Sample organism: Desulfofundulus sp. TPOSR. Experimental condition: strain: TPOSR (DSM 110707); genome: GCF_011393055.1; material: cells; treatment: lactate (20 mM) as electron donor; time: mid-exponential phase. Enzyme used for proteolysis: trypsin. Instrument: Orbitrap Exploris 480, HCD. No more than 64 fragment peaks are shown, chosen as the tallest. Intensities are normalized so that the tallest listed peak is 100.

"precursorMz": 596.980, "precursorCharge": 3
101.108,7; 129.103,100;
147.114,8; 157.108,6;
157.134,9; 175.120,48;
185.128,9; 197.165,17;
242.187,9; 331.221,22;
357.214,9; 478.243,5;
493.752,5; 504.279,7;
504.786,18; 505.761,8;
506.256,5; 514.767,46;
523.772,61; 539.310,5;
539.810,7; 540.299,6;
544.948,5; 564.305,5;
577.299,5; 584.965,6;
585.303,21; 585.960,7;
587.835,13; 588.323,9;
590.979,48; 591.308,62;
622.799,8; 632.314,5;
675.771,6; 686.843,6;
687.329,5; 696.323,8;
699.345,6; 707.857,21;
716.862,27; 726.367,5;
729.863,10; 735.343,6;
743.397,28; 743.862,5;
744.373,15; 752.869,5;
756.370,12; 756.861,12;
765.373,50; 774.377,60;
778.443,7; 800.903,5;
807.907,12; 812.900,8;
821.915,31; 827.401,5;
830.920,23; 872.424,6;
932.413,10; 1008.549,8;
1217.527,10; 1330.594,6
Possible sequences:
#1 KIDGITDLRDESDRR - 99%
Elemental formula: C72H125N25O28
Explained intensity: 59%
Backbone bonds with an ion: 7 of 14
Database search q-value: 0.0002
Measured neutral mass: 1787.918 Da
Peak labels: a1 at 101.108; y1-H2O at 157.108; y1 at 175.120; b2 at 242.187; y2 at 331.221; b3 at 357.214; y12+++ at 478.243; y8-H2O++ at 514.767; y8++ at 523.772; b10++ at 564.305; p-H2O+++ at 590.979; p-NH3+++ at 591.308; y10-H2O++ at 622.799; y12-H2O++ at 707.857; y12++ at 716.862; b7-NH3 at 726.367; b13++ at 729.863; b7 at 743.397; y13-H2O++ at 765.373; y13++ at 774.377; b14++ at 807.907; y14-H2O++ at 821.915; y14++ at 830.920